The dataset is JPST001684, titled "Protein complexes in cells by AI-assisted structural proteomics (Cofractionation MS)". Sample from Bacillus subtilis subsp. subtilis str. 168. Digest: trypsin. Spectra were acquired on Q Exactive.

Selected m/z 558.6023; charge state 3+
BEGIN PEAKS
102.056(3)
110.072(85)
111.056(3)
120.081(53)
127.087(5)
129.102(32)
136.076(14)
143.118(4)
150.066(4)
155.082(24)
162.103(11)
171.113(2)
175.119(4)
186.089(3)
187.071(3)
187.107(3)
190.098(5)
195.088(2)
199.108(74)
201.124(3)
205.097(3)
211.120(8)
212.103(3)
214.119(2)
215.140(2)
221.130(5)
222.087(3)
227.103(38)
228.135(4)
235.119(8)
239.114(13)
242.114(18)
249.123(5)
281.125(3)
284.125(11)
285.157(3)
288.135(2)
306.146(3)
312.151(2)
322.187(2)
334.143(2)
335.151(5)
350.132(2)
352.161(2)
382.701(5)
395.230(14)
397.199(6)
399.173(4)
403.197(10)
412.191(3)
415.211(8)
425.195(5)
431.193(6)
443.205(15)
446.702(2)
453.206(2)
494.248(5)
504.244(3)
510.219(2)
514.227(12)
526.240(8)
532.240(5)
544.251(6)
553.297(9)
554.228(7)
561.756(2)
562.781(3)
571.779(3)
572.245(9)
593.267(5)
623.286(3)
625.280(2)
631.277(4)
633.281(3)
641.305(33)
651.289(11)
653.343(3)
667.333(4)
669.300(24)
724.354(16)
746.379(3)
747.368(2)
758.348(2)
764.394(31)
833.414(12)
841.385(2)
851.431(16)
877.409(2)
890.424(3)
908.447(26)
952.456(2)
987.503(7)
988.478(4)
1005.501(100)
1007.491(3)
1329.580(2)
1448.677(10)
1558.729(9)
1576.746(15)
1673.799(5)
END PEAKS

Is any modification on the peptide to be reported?
No modifications to list.

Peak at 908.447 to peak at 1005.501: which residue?
The gap is 97.054, which matches proline (P), residue mass 97.053.

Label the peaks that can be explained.
395.230: y3+
553.297: y5+
764.394: y7+
382.701: y7++
851.431: y8+
908.447: y9+
1005.501: y10+
571.779: y11++
724.354: y14++
1576.746: y15+
227.103: b2+
284.125: b3+
431.193: b4+
532.240: b5+
669.300: b6+
335.151: b6++
412.191: b8++
129.102: y1-H2O+
746.379: y7-H2O+
747.368: y7-NH3+
833.414: y8-H2O+
988.478: y10-NH3+
494.248: y10-H2O++
562.781: y11-H2O++
1558.729: y15-H2O+
514.227: b5-H2O+
651.289: b6-H2O+
446.702: b9-H2O++
631.277: b13-H2O++
199.108: a2+
403.197: a4+
504.244: a5+
641.305: a6+
1673.799: parent+
127.087: internal-PG-CO
155.082: internal-PG
187.071: internal-EG
205.097: internal-GF
211.120: internal-TH-CO
212.103: internal-PN
221.130: internal-FT-CO
235.119: internal-HP
239.114: internal-TH
242.114: internal-PGS
249.123: internal-FT
288.135: internal-GFT-H2O
306.146: internal-GFT
443.205: internal-GFTH
102.056: Imm-E
110.072: Imm-H
120.081: Imm-F

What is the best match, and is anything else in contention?
  PEGFTHPGSPNGTFTK (99%)

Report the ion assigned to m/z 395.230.
The signal at m/z 395.230 corresponds to y3+, namely the last 3 residues (FTK), charge 1+.